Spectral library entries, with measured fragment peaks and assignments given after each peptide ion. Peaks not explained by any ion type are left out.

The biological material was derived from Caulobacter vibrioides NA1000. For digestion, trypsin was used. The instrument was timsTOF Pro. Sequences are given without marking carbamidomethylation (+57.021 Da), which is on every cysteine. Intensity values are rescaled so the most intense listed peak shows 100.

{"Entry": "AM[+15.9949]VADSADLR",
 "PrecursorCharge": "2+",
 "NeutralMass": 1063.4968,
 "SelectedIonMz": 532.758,
 "mzs": [846.434, 828.433, 747.362, 729.352, 713.306, 676.330, 561.296, 497.230, 474.266, 457.242, 440.210, 423.712, 387.185, 318.146, 290.151, 288.202, 219.077],
 "intensities": [79, 2, 100, 9, 3, 41, 26, 2, 10, 5, 2, 2, 2, 11, 5, 39, 12],
 "ion": ["y8", "y8-H2O", "y7", "y7-H2O", "b8-CH4SO", "y6", "y5", "y9²⁺", "y4", "y4-NH3", "b5-CH4SO", "y8²⁺", "int(SADL)", "b3", "a3", "y2", "b2"]}
Conf.: 0.99

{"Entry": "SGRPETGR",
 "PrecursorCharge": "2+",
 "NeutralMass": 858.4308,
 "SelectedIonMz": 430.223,
 "mzs": [859.439, 685.333, 559.284, 462.231, 385.172, 358.200, 333.186, 316.163, 306.141, 301.161, 273.168],
 "intensities": [100, 3, 54, 6, 3, 5, 7, 4, 2, 20, 4],
 "ion": ["precursor", "b7", "y5", "y4", "int(PETG)", "y6²⁺", "y3", "y3-NH3", "b6-NH3²⁺", "b3", "a3"]}
Conf.: 0.98